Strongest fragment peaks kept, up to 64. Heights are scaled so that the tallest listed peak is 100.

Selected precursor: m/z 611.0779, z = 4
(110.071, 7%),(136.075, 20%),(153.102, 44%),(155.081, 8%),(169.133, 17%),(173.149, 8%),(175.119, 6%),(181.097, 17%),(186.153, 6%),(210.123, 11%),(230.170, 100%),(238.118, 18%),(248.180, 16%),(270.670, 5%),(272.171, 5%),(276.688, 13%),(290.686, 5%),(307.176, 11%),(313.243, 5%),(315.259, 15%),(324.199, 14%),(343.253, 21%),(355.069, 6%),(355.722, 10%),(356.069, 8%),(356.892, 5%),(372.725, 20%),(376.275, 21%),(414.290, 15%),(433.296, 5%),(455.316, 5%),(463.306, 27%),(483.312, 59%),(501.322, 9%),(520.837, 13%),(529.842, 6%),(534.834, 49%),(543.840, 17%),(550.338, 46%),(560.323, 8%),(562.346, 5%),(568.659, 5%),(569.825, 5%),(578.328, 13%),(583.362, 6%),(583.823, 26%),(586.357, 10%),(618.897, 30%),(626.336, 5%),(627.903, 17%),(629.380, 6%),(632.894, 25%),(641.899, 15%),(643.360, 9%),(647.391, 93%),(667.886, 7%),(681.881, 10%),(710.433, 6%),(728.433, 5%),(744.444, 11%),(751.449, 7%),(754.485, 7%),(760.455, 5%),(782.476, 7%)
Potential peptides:
  [TMT6plex]-LAS[Phospho]PMK[TMT6plex]PVPGT[Phospho]PPSSK[TMT6plex] (0.99)
Mods: a TMT 6/10/11-plex tag on the N-terminus, phosphorylation on S3, a TMT 6/10/11-plex tag on K6, phosphorylation on T11 and a TMT 6/10/11-plex tag on K16 | Bond coverage: 9 of 15 | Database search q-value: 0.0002 | From protein: Mediator of RNA polymerase II transcription subunit 1 (MED1, Q15648) | Observed mass: 2440.282 Da | Residues whose order the peaks leave open: S3-K6, P7-V8, P9-T11
Fragment ions:
ion	m/z
y1	376.275
y2	463.306
y3	550.338
y4	647.391
y4²⁺	324.199
y5	744.444
y5²⁺	372.725
b1	343.253
b2	414.290
b6²⁺	583.823
b8²⁺	681.881
y4-H2O	629.380
b3-H3PO4	483.312
b6-H3PO4²⁺	534.834
b7-H3PO4²⁺	583.362
b8-H3PO4²⁺	632.894
a1	315.259
int. PG	155.081
int. K[TMT6plex]P	455.316
int. PMK[TMT6plex]	586.357
int. PMK[TMT6plex]PV	782.476
cleaved tag	230.170

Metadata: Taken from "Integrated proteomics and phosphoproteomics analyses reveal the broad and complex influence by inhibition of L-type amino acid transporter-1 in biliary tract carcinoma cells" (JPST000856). Sample organism: Homo sapiens. Recorded for this sample: strain: HuCCT1; material: biliary tract cancer cells; extract: IMAC phosphopeptide enrichment. Enzyme: trypsin. Mass spectrometer used: Q Exactive.